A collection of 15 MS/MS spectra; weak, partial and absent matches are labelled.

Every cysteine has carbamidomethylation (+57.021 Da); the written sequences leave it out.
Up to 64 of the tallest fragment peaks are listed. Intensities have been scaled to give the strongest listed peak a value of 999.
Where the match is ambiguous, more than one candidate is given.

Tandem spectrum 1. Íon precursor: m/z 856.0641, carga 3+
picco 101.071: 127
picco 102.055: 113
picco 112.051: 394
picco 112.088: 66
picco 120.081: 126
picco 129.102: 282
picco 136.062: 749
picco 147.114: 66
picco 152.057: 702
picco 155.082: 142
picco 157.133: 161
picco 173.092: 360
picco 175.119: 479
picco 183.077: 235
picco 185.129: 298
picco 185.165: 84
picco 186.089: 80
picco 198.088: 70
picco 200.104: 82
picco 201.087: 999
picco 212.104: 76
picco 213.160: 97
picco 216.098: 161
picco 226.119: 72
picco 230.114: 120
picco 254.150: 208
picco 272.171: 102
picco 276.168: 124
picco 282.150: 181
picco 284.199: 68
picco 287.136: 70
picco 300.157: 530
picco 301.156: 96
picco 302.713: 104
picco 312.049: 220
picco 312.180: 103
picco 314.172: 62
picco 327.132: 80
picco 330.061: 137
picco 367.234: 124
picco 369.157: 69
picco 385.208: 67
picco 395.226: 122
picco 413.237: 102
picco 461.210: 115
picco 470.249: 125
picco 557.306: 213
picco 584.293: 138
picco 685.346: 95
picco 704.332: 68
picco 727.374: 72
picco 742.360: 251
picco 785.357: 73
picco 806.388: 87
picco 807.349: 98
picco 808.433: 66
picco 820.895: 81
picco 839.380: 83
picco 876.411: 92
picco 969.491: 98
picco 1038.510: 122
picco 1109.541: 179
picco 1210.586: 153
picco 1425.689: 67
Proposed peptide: unknown

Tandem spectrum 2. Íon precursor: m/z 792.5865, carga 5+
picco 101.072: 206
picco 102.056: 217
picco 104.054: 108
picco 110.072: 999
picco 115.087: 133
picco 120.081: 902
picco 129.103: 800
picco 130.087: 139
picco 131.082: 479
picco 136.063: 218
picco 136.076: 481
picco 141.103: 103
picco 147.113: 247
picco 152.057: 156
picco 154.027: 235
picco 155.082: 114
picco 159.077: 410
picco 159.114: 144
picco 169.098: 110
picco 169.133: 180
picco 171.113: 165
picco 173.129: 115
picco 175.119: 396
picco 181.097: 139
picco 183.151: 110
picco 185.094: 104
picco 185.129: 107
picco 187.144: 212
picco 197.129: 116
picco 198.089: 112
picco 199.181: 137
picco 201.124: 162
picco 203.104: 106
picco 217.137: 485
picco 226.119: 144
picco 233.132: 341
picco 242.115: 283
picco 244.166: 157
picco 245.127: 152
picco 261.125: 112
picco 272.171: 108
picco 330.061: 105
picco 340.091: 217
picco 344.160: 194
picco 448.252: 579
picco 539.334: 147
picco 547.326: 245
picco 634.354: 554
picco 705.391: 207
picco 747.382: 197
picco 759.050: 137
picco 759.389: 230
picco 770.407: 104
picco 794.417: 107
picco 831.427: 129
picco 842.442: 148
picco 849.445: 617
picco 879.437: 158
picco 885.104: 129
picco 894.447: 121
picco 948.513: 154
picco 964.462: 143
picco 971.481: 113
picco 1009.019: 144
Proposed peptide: unassigned

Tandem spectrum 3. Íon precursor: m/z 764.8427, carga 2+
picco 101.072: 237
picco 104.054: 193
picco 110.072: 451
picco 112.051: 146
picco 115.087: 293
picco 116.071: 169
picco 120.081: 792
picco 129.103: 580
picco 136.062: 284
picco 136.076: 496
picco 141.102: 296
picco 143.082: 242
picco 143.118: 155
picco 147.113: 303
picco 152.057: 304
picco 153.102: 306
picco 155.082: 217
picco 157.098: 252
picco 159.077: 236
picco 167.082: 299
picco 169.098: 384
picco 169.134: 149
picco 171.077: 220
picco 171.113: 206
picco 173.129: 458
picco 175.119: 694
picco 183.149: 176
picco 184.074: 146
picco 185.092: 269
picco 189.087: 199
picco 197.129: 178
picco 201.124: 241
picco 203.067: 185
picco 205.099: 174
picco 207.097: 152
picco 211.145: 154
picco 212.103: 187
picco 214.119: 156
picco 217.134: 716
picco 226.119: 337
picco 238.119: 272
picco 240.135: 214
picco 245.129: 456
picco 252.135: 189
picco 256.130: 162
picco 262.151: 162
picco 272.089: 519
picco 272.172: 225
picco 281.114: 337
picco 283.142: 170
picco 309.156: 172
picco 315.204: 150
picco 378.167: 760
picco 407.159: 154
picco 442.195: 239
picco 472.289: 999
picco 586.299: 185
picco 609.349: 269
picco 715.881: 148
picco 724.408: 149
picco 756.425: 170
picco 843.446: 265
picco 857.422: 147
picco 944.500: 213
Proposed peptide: ASTGS(+79.97)TTSFHPLSR (0.60); alternatively ASTGST(+79.97)TSFHPLSR (0.25); alternatively AST(+79.97)GSTTSFHPLSR (0.10)
Peak identities, taking the likeliest candidate: y4 at 472.289; immonium F at 120.081; y1 at 175.119; y2-17 at 245.129; immonium H at 110.072; y5 at 609.349; y7 at 843.446; b2 at 159.077; y8 at 944.500; y11-98(2+) at 586.299; y6 at 756.425; y2 at 262.151

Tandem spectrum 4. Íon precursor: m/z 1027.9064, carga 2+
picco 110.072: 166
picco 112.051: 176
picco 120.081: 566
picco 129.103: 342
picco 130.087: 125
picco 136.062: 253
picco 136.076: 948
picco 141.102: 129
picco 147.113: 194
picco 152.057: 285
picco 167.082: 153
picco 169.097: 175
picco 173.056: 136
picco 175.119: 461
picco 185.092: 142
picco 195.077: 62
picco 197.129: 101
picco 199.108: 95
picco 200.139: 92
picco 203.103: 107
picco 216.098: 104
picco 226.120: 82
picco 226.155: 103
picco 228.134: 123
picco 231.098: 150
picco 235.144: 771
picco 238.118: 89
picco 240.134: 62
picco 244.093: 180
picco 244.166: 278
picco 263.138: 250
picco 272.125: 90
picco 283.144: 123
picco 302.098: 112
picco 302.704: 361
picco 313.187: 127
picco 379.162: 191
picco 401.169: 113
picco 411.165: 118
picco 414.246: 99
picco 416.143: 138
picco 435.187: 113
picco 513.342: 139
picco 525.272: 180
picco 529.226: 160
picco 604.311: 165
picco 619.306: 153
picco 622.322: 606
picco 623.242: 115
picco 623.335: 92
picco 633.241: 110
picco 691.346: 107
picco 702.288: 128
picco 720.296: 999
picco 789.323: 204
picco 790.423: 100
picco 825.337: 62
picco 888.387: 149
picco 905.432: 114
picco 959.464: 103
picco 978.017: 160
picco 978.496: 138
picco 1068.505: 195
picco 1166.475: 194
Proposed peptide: YVGDENIYDVS(+79.97)PPDS(+79.97)PK (0.99)
Calculated mass: 2053.7959 Da
Peak identities: y6 at 720.296; immonium Y at 136.076; a2 at 235.144; y6-98 at 622.322; y1-18 at 129.103; y2 at 244.166; b2 at 263.138; y7-98 at 789.323; y1 at 147.113; y10-98 at 1166.475; y5-98 at 525.272; int(EN) at 244.093; y8-98 at 888.387; int(GDEN) at 416.143; int(GD) at 173.056; y6-18 at 702.288; y3-98 at 313.187; y1-17 at 130.087; int(NI) at 228.134; y3 at 411.165; y5 at 623.242; b4 at 435.187; int(VGDE) at 401.169; int(GDE) at 302.098; int(EN-28) at 216.098; y2-18 at 226.155; int(NI-28) at 200.139; y6-98 iso1 at 623.335; int(VGD) at 272.125

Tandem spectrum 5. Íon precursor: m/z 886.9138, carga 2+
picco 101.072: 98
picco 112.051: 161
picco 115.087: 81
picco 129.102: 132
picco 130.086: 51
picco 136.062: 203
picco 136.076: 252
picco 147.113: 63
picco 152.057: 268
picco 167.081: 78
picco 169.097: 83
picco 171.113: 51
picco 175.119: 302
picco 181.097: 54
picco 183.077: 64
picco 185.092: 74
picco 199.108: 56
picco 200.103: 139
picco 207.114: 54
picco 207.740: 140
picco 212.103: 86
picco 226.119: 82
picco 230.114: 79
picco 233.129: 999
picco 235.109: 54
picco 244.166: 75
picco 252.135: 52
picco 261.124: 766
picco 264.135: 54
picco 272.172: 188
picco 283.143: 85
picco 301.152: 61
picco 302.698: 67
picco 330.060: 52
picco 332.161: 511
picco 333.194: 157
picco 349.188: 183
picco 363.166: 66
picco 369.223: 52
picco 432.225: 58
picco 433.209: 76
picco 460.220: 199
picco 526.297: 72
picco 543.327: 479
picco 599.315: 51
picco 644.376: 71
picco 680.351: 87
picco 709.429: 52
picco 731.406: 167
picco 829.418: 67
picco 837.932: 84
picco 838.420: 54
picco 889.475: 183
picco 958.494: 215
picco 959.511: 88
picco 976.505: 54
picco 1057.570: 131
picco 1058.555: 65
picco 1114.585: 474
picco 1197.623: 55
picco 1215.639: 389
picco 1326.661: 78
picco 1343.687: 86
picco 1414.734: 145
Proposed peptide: PYAQTGVS(+79.97)GTSTPIGTR (0.98)
Calculated mass: 1771.8142 Da
Peak identities: a2 at 233.129; b2 at 261.124; b3 at 332.161; y5 at 543.327; y12-98 at 1114.585; y13-98 at 1215.639; y1 at 175.119; immonium Y at 136.076; y10-98 at 958.494; b4 at 460.220; y9 at 889.475; y7 at 731.406; y15-98 at 1414.734; int(AQ) at 200.103; y11-98 at 1057.570; immonium Q at 101.072; y10-98 iso1 at 959.511; y14-98 at 1343.687; int(QT-18) at 212.103; int(AQT-18) at 283.143; parent-98(2+) at 837.932; int(QT) at 230.114; y5-17 at 526.297; y6 at 644.376; int(YAQ) at 363.166; int(AQT) at 301.152; a4 at 432.225; int(TP) at 199.108; int(TP-18) at 181.097; int(YA) at 235.109; parent-98(2+) iso1 at 838.420; int(YA-28) at 207.114; int(IG) at 171.113

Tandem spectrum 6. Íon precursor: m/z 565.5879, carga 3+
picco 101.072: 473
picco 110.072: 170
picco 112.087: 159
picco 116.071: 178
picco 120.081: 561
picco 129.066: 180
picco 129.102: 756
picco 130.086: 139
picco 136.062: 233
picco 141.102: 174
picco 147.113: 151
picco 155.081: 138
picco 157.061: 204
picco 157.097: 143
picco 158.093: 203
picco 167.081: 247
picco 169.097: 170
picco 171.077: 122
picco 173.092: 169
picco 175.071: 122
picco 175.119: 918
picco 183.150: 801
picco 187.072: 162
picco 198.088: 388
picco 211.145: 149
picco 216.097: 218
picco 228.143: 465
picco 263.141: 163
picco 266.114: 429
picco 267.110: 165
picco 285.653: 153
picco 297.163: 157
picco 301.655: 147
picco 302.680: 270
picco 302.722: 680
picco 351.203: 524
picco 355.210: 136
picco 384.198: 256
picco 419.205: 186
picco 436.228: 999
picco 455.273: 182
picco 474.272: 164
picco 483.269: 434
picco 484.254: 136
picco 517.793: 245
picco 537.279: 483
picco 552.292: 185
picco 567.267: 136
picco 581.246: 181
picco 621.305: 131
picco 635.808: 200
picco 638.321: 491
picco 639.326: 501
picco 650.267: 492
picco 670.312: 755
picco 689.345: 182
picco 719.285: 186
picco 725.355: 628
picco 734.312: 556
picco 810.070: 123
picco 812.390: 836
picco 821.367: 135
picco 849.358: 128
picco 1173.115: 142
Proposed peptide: RAS(+79.97)SVSSQSSTTGGFR (0.85); alternatively RASS(+79.97)VSSQSSTTGGFR (0.10)
Calculated mass: 1693.7421 Da
Peak identities, taking the likeliest candidate: y4 at 436.228; y1 at 175.119; y8 at 812.390; y7 at 725.355; immonium F at 120.081; y14(2+) at 734.312; b6-18 at 650.267; y6 at 638.321; y5 at 537.279; immonium Q at 101.072; b2 at 228.143; b5-98 at 483.269; int(SQ-18) at 198.088; b4-98 at 384.198; int(SQ) at 216.097; int(SS-18) at 157.061; y1-17 at 158.093; y4-17 at 419.205; b5 at 581.246; immonium R-17 at 112.087; b3-98 at 297.163; b6-98(2+) at 285.653; y6-17 at 621.305; int(SS) at 175.071

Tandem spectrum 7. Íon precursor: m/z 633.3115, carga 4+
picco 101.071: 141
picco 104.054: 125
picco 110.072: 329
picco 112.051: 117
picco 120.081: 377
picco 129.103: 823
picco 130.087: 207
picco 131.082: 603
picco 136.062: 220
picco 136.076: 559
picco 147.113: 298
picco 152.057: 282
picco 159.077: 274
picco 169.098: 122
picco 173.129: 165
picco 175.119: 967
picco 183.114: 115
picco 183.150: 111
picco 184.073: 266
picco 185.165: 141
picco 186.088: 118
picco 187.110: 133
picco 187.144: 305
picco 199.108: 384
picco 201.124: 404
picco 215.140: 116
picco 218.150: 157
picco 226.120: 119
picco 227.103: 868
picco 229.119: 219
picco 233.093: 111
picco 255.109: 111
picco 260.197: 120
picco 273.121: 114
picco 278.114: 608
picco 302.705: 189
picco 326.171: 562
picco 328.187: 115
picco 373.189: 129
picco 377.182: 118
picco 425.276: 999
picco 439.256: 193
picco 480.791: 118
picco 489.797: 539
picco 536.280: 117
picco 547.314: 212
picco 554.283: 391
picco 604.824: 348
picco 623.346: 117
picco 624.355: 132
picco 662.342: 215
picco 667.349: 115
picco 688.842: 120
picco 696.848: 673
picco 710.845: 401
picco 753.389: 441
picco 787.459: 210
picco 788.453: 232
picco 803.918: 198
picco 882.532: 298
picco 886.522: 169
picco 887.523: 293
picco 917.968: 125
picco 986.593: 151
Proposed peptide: no reliable match

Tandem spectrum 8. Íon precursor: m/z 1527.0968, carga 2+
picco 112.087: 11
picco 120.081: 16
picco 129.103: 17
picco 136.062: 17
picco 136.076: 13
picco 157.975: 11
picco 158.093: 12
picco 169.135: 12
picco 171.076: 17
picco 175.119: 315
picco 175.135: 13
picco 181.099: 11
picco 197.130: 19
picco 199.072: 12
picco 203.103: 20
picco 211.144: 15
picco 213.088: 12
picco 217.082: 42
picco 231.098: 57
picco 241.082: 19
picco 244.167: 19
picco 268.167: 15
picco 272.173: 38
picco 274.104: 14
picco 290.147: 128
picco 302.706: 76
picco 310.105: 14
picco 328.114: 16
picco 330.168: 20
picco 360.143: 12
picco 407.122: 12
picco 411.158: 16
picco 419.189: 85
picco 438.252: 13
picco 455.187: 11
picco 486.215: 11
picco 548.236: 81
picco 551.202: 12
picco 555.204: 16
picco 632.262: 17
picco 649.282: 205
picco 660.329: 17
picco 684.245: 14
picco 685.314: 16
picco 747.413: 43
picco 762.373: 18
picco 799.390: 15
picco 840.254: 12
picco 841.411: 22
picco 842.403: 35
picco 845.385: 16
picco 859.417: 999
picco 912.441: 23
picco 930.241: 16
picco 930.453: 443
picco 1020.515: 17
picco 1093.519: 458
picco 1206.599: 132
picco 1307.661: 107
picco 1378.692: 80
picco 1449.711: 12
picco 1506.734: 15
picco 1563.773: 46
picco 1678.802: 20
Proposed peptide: SEGS(+79.97)TEESEDDEDGGAATIYAPITEEDR (0.35); alternatively SEGSTEES(+79.97)EDDEDGGAATIYAPITEEDR (0.30); alternatively SEGST(+79.97)EESEDDEDGGAATIYAPITEEDR (0.25)
Peak identities, taking the likeliest candidate: y7 at 859.417; y9 at 1093.519; y8 at 930.453; y1 at 175.119; y5 at 649.282; y10 at 1206.599; y2 at 290.147; y11 at 1307.661; y3 at 419.189; y4 at 548.236; y12 at 1378.692; int(TE) at 231.098; y15 at 1563.773; b2 at 217.082; y7-17 at 842.403; y8-18 at 912.441; y7-18 at 841.411; y16 at 1678.802; int(TE-28) at 203.103; y6 at 762.373; y5-17 at 632.262; int(PITEED) at 685.314; int(PI) at 211.144; y14 at 1506.734; b3 at 274.104; immonium Y at 136.076; int(TE-18) at 213.088; int(TEE) at 360.143; y1-17 at 158.093; b2-18 at 199.072; y13 at 1449.711; immonium R-17 at 112.087

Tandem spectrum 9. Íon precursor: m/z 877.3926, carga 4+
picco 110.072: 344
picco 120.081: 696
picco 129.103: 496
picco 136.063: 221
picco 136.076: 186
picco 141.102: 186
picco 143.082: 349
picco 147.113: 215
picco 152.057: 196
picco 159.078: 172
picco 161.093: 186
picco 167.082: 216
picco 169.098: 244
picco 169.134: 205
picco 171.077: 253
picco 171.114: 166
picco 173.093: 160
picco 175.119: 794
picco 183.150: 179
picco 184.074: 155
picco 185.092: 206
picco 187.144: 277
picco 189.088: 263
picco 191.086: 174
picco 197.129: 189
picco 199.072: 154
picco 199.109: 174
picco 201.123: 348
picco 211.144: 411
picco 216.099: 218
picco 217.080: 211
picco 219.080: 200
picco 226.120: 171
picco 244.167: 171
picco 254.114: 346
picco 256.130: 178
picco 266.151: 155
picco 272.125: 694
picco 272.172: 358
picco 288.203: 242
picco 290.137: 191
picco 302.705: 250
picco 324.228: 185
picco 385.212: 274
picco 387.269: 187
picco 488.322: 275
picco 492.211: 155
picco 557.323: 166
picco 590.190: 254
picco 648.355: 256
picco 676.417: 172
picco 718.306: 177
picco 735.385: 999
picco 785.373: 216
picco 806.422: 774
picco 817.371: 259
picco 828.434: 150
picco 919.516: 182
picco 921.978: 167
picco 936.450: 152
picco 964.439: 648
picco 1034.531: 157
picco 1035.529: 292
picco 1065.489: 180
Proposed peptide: no confident match

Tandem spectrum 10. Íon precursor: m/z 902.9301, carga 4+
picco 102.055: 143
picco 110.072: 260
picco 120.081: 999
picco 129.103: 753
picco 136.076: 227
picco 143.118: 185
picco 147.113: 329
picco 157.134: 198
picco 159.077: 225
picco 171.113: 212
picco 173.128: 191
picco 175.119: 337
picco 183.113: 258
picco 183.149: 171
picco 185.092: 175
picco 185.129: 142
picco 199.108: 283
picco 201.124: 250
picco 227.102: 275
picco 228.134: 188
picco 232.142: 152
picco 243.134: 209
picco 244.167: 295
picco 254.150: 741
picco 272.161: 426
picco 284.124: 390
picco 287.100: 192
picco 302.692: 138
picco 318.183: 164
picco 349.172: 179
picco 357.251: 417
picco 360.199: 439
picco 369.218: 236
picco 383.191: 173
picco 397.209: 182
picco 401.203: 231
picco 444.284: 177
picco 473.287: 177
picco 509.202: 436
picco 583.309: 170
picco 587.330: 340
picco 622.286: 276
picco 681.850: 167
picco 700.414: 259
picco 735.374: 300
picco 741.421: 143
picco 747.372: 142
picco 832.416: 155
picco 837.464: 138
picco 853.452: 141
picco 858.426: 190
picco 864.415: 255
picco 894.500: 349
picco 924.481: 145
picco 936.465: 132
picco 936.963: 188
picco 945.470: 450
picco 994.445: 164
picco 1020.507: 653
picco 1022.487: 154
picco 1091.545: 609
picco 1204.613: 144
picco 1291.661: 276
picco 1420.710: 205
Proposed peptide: unassigned

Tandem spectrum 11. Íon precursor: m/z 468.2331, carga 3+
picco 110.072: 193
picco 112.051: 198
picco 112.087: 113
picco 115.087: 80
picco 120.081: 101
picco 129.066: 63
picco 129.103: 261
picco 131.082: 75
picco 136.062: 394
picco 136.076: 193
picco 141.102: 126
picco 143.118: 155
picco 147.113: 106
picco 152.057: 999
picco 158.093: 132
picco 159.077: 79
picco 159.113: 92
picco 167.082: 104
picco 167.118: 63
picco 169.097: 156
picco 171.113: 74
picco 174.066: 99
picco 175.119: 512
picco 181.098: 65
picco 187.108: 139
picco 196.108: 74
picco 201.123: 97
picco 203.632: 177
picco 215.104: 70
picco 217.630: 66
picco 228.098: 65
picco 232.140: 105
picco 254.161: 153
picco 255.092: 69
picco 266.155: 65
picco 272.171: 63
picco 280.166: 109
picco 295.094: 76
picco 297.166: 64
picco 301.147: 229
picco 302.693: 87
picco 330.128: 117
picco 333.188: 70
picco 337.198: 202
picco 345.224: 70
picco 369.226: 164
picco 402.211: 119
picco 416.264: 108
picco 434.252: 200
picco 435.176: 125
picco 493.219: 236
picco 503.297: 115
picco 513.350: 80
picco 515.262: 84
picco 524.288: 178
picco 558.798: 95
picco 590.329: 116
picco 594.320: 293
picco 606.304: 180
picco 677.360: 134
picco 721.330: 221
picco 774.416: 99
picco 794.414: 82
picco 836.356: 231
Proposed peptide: PRT(+79.97)PPPSSSALGR (0.99)
Calculated mass: 1401.6766 Da
Peak identities: y1 at 175.119; b3-98 at 337.198; b4-98 at 434.252; b2 at 254.161; y7 at 677.360; y1-17 at 158.093; b3 at 435.176; y6 at 590.329; y5 at 503.297; immonium R-17 at 112.087; y4 at 416.264; y2 at 232.140; y8 at 774.416; y3 at 345.224; b4-98(2+) at 217.630; b5-98(2+) at 266.155

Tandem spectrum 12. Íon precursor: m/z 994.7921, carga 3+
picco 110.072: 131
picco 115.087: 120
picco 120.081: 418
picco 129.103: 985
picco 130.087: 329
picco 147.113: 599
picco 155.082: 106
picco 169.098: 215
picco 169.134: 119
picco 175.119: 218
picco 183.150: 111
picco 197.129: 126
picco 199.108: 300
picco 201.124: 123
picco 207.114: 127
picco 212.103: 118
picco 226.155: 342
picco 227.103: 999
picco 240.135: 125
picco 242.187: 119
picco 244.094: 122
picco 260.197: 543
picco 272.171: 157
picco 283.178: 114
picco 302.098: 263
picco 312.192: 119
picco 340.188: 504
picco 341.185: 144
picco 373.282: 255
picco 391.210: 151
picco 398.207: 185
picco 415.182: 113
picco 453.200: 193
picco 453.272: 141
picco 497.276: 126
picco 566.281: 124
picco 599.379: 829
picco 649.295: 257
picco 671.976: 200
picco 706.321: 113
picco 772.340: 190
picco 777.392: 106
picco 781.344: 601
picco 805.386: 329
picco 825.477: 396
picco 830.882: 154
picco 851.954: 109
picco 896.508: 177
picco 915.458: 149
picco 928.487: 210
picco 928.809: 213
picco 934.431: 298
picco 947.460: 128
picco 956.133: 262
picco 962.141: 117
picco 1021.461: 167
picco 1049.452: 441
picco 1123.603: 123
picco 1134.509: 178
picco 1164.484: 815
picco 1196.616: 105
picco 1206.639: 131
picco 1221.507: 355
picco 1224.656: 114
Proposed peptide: SFREEGVEDDGPKDVTGTS(+79.97)APEPEILK (0.65); alternatively SFREEGVEDDGPKDVTGT(+79.97)SAPEPEILK (0.30)
Peak identities, taking the likeliest candidate: int(PE) at 227.103; y1-18 at 129.103; y5 at 599.379; b10 at 1164.484; b14(2+) at 781.344; y1 at 147.113; y2 at 260.197; int(PEI) at 340.188; b9 at 1049.452; immonium F at 120.081; y7 at 825.477; b11 at 1221.507; int(PK) at 226.155; y1-17 at 130.087; b7 at 805.386; int(PE-28) at 199.108; b8 at 934.431; b5 at 649.295; y3 at 373.282; int(AP) at 169.098; int(PEPE) at 453.200; b14-18(2+) at 772.340; int(DGPK) at 398.207; y8 at 896.508; a9 at 1021.461; b15(2+) at 830.882; b3 at 391.210; int(PKD) at 341.185; int(PEIL) at 453.272; a2 at 207.114; int(PEPEI) at 566.281; y11-98 at 1123.603; int(VT) at 201.124; y2-18 at 242.187; parent-98(3+) at 962.141; y12-98 at 1224.656; int(GPK) at 283.178; int(EEGV) at 415.182; b6 at 706.321; int(GP) at 155.082; a7 at 777.392

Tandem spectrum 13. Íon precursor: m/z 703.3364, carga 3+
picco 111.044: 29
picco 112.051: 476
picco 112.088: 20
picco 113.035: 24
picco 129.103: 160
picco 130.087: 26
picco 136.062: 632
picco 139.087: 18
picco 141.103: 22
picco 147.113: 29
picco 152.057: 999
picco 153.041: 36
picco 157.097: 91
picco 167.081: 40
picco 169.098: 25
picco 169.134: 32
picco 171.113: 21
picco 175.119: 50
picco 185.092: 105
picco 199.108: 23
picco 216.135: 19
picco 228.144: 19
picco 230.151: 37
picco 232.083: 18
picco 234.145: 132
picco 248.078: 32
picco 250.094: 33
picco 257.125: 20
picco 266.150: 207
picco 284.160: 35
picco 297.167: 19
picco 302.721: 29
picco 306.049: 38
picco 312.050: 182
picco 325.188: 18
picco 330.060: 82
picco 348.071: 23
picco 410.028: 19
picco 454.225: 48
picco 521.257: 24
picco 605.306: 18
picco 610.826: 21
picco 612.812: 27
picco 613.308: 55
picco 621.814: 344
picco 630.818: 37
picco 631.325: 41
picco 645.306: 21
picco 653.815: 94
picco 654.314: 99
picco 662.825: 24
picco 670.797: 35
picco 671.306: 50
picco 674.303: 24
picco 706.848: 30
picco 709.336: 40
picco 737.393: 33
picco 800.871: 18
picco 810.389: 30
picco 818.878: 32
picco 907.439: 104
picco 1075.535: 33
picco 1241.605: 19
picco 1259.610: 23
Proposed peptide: SPVQQTKPS(+79.97)PAPTSTTADSK (0.60); alternatively S(+79.97)PVQQTKPSPAPTSTTADSK (0.25); alternatively SPVQQT(+79.97)KPSPAPTSTTADSK (0.10)
Peak identities, taking the likeliest candidate: b3-18 at 266.150; y1-18 at 129.103; y2 at 234.145; b2 at 185.092; y9 at 907.439; a2 at 157.097; y9(2+) at 454.225; y7 at 709.336; b2-18 at 167.081; b3 at 284.160; y11 at 1075.535; y8 at 810.389; y1 at 147.113; y1-17 at 130.087; y5 at 521.257; y2-18 at 216.135; y13-98 at 1241.605

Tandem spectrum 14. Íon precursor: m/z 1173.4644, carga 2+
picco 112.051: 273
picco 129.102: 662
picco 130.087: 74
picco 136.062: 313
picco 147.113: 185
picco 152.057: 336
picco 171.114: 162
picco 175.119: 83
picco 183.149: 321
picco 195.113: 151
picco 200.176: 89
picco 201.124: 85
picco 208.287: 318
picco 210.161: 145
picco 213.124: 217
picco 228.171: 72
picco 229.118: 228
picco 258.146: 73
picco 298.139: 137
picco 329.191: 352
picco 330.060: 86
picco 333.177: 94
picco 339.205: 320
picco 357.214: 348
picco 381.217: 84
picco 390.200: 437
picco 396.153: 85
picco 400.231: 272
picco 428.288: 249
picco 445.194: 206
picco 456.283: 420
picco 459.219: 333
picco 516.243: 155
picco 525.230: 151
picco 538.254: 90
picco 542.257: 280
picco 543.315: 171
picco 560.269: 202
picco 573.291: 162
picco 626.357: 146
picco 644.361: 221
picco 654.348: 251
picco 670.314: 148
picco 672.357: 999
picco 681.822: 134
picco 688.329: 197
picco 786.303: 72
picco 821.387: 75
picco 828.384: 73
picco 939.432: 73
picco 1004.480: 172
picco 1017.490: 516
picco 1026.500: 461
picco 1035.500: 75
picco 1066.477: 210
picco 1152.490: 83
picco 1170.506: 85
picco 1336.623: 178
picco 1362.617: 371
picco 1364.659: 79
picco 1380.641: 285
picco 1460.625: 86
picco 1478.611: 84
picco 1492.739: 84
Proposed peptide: KVEVSEPLSGS(+79.97)ES(+79.97)AGATS(+79.97)GGEK (0.35); alternatively KVEVSEPLS(+79.97)GSES(+79.97)AGATS(+79.97)GGEK (0.35); alternatively KVEVSEPLS(+79.97)GS(+79.97)ESAGATS(+79.97)GGEK (0.20)
Peak identities, taking the likeliest candidate: b6 at 672.357; y1-18 at 129.102; y4 at 390.200; b4 at 456.283; b3 at 357.214; y5-98 at 459.219; b3-18 at 339.205; b6-18 at 654.348; a4 at 428.288; a6 at 644.361; int(EVSE) at 445.194; y6-98 at 560.269; y8-98 at 688.329; y1 at 147.113; b5 at 543.315; b2-18 at 210.161; y3 at 333.177; a2 at 200.176; y1-17 at 130.087; y2-18 at 258.146; b2 at 228.171; y8 at 786.303

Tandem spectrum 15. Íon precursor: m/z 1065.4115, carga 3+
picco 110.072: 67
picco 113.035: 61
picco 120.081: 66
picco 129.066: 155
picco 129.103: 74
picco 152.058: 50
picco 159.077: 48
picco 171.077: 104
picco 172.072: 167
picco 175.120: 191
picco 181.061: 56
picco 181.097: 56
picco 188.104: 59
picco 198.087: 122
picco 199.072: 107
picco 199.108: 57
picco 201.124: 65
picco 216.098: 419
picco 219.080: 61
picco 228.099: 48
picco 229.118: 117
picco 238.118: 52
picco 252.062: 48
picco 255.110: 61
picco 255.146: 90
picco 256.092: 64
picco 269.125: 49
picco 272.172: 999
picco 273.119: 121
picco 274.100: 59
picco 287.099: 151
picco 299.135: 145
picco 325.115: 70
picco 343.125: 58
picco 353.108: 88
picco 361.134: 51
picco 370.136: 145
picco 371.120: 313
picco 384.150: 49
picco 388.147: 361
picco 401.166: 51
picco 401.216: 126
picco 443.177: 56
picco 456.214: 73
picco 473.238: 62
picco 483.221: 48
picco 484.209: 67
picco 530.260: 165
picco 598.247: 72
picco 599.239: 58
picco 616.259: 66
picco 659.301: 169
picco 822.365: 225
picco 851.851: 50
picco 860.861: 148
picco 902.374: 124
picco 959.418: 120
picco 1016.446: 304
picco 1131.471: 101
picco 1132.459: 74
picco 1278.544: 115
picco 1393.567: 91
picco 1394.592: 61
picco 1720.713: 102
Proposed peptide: not identified

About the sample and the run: Source species: Neurospora crassa. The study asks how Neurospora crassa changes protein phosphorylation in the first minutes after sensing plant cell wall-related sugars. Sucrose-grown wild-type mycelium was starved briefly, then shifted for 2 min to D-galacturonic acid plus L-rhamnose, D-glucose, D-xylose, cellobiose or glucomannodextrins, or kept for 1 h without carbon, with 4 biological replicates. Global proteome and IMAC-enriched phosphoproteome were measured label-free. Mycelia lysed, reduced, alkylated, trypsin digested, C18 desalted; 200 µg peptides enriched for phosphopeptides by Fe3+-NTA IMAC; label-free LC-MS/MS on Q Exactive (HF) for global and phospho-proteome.